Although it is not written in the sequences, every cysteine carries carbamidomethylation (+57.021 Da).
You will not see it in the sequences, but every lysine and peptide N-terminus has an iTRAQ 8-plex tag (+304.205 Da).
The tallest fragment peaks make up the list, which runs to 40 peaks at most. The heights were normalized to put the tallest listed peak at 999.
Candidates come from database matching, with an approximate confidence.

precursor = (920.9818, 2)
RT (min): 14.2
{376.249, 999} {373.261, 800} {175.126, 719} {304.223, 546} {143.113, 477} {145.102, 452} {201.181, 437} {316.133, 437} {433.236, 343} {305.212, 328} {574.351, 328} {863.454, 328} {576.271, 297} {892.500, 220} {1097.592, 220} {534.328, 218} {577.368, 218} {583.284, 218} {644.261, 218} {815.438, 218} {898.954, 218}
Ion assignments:
y3: 373.261
b1: 376.249
b3: 534.328
y7: 815.438
b6: 863.454
Suggested sequence: ATGAEEYAQQDVVR
Posterior probability: 0.90
PTMs: only the fixed ones | Chemical formula: C71[13C]7H125N22[15N]O28 | Explained intensity: 31% | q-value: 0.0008 | Source protein: 2',3'-cyclic-nucleotide 3'-phosphodiesterase (Cnp, P13233) | Residues: 261-274 | Measured neutral mass: 1839.949 Da | Order not fixed by the main ion series: T2-G3, A4-E6, A8-D11, V12-R14

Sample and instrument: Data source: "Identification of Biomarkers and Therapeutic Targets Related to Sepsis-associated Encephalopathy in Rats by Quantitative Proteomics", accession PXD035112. Taxon: Rattus norvegicus. The study looks for brain proteins altered in sepsis-associated encephalopathy in a rat model. Rats got cecal ligation and puncture (CLP) or sham surgery, whole brains were taken 24 h later, and pooled brain lysates from both groups were compared by isobaric-labelled quantitative proteomics. The digest was prepared with trypsin. The measurements were made on TripleTOF 5600.